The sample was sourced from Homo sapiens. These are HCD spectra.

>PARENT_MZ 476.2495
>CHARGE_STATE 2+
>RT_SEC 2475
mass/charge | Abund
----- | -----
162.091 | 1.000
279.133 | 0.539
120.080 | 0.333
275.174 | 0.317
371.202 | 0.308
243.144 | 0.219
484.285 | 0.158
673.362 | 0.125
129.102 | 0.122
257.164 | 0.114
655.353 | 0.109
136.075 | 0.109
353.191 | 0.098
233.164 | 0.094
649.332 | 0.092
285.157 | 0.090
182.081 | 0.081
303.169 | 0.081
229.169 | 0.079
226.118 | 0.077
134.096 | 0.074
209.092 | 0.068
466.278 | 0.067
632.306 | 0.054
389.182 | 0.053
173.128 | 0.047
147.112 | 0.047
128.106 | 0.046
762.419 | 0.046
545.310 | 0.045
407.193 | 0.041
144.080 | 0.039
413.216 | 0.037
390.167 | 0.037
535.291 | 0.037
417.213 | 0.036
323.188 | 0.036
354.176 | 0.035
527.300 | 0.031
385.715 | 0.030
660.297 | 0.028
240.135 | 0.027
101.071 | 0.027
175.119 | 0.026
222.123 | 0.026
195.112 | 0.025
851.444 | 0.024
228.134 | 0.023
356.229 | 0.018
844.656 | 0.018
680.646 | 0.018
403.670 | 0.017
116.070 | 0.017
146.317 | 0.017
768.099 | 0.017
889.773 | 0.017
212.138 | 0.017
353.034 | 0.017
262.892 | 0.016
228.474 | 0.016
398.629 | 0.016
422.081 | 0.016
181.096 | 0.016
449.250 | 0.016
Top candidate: (ac)-FLNKQPY
Conf.: confident
Theoretical neutral mass: 950.4862 Da | Protein's organism: Homo sapiens | Neutral mass: 950.484 Da | Residues whose order the peaks leave open: none
Explained peaks: 162.091 = a1; 279.133 = y2; 120.080 = immonium F; 275.174 = a2; 371.202 = NKQ internal; 243.144 = NK internal; 484.285 = LNKQ internal; 673.362 = b5; 257.164 = KQ internal; 655.353 = b5-H2O; 136.075 = immonium Y; 649.332 = y5; 285.157 = b2-H2O; 182.081 = y1; 303.169 = b2; 226.118 = QP internal; 632.306 = y5-NH3; 389.182 = y3-H2O; 762.419 = y6; 545.310 = b4; 407.193 = y3; 390.167 = y3-NH3; 535.291 = y4; 417.213 = b3; 527.300 = b4-H2O; 385.715 = b6^2; 101.071 = immonium Q; 228.134 = LN internal; 356.229 = LNK internal